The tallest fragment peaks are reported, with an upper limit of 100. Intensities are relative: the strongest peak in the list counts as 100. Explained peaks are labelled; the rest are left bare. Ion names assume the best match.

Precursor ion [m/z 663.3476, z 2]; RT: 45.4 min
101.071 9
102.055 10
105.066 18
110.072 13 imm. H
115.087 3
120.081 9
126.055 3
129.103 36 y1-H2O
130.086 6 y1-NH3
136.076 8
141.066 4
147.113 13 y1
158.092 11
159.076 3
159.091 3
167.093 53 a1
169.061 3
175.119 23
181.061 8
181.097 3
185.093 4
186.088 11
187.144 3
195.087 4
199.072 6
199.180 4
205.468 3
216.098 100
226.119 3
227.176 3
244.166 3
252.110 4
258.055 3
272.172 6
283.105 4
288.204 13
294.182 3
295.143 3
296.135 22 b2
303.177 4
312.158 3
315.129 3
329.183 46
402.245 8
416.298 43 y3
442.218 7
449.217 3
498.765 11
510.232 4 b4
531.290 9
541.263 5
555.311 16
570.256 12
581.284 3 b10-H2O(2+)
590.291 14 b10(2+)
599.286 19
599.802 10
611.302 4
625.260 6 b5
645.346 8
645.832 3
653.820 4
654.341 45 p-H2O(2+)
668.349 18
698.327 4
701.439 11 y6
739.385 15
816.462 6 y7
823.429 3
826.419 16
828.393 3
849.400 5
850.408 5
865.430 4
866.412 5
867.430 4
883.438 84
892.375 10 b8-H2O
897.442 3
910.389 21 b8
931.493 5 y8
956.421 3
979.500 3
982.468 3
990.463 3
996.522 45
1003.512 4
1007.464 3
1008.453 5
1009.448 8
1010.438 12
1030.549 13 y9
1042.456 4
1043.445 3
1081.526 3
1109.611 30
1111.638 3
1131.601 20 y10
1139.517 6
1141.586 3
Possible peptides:
1. H[Carbamidomethyl]TVDDGLDIRK	0.75
2. [Carbamidomethyl]-HTVDDGLDIRK	0.10
Protein: Cullin-associated NEDD8-dissociated protein 1 (CAND1, Q86VP6)
Residues: 1073-1083
Protein's organism: Homo sapiens

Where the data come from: This one is from Homo sapiens. The sample was digested using trypsin. For these measurements the instrument was Q Exactive HF and fragmentation was done by HCD.